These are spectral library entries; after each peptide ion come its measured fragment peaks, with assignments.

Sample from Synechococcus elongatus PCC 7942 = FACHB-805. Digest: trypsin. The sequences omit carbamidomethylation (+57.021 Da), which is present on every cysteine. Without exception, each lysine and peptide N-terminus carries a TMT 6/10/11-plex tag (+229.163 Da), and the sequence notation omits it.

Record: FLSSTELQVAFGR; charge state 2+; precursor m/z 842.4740
1529.813 -- 34
1527.805 -- 30
1526.803 -- 16
1455.768 -- 12
1308.700 -- 18 "y12 iso1"
1307.698 -- 14 "y12"
1194.612 -- 17 "y11"
1135.620 -- 11 "b8"
1007.562 -- 11 "b7"
956.495 -- 10
899.953 -- 41
899.451 -- 17
894.477 -- 28 "b6"
833.468 -- 12 "precursor-18^2"
790.457 -- 10 "y7"
707.889 -- 12
648.388 -- 11
634.355 -- 26
633.853 -- 20
577.355 -- 9 "b3"
561.356 -- 10
490.323 -- 14 "b2"
450.247 -- 8 "y4"
385.136 -- 15
377.239 -- 38 "b1"
376.276 -- 21
349.244 -- 21 "a1"
329.239 -- 7
248.181 -- 42
242.150 -- 12
230.171 -- 100 "whole tag"
215.114 -- 8 "y2-17"
211.144 -- 16
188.160 -- 7
183.150 -- 20
175.119 -- 22 "y1"
158.093 -- 8 "y1-17"
157.134 -- 7
136.076 -- 7
120.081 -- 19 "imm(F)"
Certainty: 99%

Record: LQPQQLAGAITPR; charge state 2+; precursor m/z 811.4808
1468.846 -- 16
1467.849 -- 10
1464.839 -- 36
1463.831 -- 8
1393.801 -- 11
1280.725 -- 11 "y12 iso1"
1279.715 -- 7 "y12"
1152.658 -- 47
1151.655 -- 24 "y11"
1136.666 -- 7 "b9"
1108.630 -- 5
845.442 -- 6
824.481 -- 9 "b5"
803.474 -- 8
789.971 -- 11
779.930 -- 7
685.399 -- 6 "y7"
608.867 -- 9
471.313 -- 50 "b2"
443.318 -- 11 "a2"
433.298 -- 6
376.276 -- 6
354.177 -- 11 "int(QPQ)"
343.254 -- 45 "b1"
315.259 -- 22 "a1"
272.172 -- 11 "y2"
255.145 -- 15 "y2-17"
248.181 -- 63
230.170 -- 100 "whole tag"
226.119 -- 10
188.160 -- 9
176.160 -- 7
175.119 -- 28 "y1"
173.150 -- 5
159.092 -- 9
136.076 -- 7
120.081 -- 14
115.087 -- 5
112.087 -- 5 "imm(R-17)"
110.072 -- 23
Certainty: 99%